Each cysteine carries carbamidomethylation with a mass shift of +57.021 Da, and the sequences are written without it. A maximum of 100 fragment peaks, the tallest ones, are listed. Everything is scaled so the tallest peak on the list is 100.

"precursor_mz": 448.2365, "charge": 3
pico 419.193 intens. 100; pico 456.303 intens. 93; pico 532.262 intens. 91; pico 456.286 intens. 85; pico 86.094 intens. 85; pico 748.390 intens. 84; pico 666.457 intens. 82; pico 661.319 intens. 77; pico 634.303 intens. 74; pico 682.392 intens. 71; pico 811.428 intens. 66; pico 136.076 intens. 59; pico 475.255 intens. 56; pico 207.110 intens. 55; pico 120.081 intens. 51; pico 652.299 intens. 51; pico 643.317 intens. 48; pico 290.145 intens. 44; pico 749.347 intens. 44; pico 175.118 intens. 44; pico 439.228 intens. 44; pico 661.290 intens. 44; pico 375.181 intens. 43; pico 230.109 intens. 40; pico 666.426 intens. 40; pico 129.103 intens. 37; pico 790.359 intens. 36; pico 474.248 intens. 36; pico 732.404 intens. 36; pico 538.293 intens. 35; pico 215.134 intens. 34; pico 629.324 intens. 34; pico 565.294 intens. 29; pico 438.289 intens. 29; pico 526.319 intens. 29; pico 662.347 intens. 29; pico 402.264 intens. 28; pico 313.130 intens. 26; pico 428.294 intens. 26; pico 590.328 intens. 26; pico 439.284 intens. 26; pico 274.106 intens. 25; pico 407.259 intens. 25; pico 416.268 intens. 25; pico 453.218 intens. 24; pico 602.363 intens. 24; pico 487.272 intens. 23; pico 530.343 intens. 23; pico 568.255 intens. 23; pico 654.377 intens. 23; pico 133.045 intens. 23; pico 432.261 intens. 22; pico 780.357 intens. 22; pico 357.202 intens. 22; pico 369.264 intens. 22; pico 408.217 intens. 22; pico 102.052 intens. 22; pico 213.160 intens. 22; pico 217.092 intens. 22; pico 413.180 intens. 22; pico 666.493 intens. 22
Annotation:
y1 +R	175.118
y2 +D	290.145
y3 +E	419.193
y4 +L	532.262
y5 +E	661.319
y6 +E	790.359
b3 +RVL	369.264
b4 +S	456.286
b6 +PE	682.392
b7 +E	811.428
y5-H2O	643.317
b2-NH3^2	120.081
b4-H2O	438.289
a4	428.294
immonium L/I	86.094
Sequence: RVLSPEELEDR (0.99)
Modifications: none
Chemical formula: C56H95N17O21
Monoisotopic mass: 1341.6888 Da
Precursor mass error: -0.9 ppm
Matched intensity: 35%
Backbone bonds with an ion: 8 of 10
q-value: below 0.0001
Species: Homo sapiens
Observed mass: 1341.688 Da
Residues whose order the peaks leave open: R1-L3

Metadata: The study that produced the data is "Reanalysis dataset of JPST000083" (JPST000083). Source species: Homo sapiens. The sample: strain: 414C2 induced pluripotent stem cell line; material: cells. The digest was prepared with trypsin. Instrument: TripleTOF 5600.